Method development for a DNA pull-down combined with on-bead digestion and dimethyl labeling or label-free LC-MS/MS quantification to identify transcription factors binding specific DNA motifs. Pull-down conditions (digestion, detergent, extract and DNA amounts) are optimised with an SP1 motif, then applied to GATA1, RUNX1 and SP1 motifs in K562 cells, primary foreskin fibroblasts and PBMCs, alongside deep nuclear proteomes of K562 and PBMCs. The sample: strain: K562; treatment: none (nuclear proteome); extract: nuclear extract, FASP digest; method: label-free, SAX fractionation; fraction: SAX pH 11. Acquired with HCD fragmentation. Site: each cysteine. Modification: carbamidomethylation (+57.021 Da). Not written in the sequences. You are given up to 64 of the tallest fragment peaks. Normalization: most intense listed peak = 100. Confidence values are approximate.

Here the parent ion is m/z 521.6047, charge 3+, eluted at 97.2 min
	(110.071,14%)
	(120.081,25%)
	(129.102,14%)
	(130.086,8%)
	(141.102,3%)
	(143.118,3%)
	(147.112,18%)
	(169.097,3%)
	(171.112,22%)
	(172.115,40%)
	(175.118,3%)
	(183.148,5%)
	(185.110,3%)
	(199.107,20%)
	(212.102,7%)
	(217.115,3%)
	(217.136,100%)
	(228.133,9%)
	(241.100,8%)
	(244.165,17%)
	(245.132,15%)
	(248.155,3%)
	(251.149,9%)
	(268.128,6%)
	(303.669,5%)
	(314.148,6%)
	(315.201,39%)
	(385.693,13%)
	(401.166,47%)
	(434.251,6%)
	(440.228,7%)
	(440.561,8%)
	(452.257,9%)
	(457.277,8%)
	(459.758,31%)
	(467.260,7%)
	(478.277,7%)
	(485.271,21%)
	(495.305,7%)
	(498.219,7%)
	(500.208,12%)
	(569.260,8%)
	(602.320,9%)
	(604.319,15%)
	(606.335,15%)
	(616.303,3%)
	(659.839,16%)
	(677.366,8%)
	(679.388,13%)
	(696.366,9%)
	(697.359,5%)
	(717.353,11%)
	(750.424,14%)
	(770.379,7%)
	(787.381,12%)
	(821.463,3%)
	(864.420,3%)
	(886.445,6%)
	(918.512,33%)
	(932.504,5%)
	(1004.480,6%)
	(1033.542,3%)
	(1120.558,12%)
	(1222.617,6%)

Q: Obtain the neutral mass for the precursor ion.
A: From (m/z − 1.00728) × 3 we get 1561.792 Da.

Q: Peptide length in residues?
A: Length: 15 residues.

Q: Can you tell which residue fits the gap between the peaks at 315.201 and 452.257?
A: gap=137.056; residue=histidine (H); residue mass=137.059

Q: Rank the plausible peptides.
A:
1) MIPTSDPAANLHPAK: firm, 99%

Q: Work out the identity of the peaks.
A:
147.112,y1
315.201,y3
452.257,y4
679.388,y6
750.424,y7
821.463,y8
918.512,y9
459.758,y9^2
1033.542,y10
1120.558,y11
659.839,y13^2
440.228,y13^3
245.132,b2
129.102,y1-H2O
130.086,y1-NH3
434.251,y4-H2O
217.136,a2
141.102,int PA-CO
169.097,int PA
171.112,int PT-CO
199.107,int PT
228.133,int NL
251.149,int LH
401.166,int PTSD
467.260,int PAANL
498.219,int PTSDP
604.319,int PAANLH
110.071,Imm-H
440.561,y13^3 iso1